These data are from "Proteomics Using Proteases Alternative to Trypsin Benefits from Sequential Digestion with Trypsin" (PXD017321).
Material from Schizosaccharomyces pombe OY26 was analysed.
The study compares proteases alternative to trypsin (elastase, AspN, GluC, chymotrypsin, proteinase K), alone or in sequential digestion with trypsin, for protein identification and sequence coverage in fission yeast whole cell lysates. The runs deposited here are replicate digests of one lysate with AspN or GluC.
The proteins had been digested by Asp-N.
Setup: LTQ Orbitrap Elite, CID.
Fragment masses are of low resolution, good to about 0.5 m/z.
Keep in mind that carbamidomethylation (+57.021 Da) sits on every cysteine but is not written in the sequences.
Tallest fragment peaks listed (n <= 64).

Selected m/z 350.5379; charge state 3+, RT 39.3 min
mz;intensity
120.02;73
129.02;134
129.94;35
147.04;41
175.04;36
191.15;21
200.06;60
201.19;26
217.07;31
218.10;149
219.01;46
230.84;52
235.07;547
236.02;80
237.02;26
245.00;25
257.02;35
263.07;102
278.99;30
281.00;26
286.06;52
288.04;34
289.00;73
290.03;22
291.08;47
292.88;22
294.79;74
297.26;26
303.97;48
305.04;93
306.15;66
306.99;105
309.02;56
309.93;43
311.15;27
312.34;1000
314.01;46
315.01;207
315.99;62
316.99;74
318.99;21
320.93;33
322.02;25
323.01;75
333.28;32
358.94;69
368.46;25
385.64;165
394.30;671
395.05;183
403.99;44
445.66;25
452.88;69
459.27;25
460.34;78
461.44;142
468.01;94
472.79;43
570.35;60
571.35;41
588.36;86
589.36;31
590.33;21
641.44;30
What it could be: {"DFAKKLEAK": "confident, 99%"}
Elemental formula: C48H80N12O14
Theoretical neutral mass: 1048.5917 Da
Error: +0.2 ppm
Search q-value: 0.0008
Species: Schizosaccharomyces pombe
Peptide ends: one end was not made by the enzyme
Order not fixed by the main ion series: A3-K4, L6-E7
Matched peaks: 120.02 is immonium F, 129.02 is y1-H2O, 147.04 is y1, 218.10 is y2, 235.07 is a2, 263.07 is b2, 312.34 is y8^3, 394.30 is y7^2, 460.34 is y4, 468.01 is y8^2, 588.36 is y5, 589.36 is y5+i